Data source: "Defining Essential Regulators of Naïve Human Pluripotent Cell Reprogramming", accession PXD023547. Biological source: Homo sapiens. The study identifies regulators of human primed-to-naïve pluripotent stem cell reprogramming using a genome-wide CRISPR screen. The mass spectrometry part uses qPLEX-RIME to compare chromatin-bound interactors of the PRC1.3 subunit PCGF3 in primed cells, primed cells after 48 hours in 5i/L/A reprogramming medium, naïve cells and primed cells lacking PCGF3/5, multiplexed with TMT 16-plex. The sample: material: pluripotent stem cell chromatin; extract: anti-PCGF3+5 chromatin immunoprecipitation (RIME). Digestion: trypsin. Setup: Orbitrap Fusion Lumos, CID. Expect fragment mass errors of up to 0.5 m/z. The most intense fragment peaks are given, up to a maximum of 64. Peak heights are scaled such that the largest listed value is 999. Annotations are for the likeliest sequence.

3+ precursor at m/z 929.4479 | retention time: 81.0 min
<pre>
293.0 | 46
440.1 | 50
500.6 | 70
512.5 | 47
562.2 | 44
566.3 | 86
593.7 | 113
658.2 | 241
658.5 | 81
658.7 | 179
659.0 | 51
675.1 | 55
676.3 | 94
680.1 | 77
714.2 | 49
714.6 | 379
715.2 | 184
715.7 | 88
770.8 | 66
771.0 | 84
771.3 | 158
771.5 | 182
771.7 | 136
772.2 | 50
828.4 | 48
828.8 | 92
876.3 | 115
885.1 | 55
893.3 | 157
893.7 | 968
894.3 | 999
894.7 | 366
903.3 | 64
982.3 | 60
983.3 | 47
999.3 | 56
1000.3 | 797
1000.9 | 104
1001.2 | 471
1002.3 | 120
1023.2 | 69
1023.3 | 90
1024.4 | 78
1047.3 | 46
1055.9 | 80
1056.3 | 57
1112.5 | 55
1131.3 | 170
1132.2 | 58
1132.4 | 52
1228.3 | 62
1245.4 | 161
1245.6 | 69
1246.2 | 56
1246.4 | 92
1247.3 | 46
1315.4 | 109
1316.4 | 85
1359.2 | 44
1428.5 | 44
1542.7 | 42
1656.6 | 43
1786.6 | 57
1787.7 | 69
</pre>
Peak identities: 676.3 -> y5, 903.3 -> y7 +NL, 1000.3 -> y8 +P, 500.6 -> y8(2+), 1131.3 -> y9 +M, 566.3 -> y9(2+), 1245.4 -> y10 +N, 680.1 -> y11(2+) +L, 562.2 -> b2 +(tmtpro)-EQ, 876.3 -> b5 +QN(deam)A, 1023.3 -> b6 +F, 593.7 -> b7(2+) +Y, 1315.4 -> b8 +E, 1428.5 -> b9 +I, 714.6 -> b9(2+), 771.5 -> b10(2+) +L, 828.8 -> b11(2+) +N, 1786.6 -> b12 +M, 894.3 -> b12(2+), 999.3 -> b14(2+) +PN, 1055.9 -> b15(2+) +L, 658.2 -> y5-H2O or b8(2+), 1132.2 -> y9 13C, 1316.4 -> b8 13C, 1787.7 -> b12 13C
Top hit: (tmtpro)-EQQN(deam)AFYEILNMPNLN(deam)EEQR, less likely, 25%; else (tmtpro)-EQQN(deam)AFYEILNMPNLNEEQ(deam)R, less likely, 25%; else (tmtpro)-EQ(deam)QNAFYEILNMPNLNEEQ(deam)R, less likely, 15%; else (tmtpro)-EQQ(deam)NAFYEILNMPNLN(deam)EEQR, less likely, 10%
Too few site-determining ions to place the modification firmly.
Precursor neutral mass: 2785.322 Da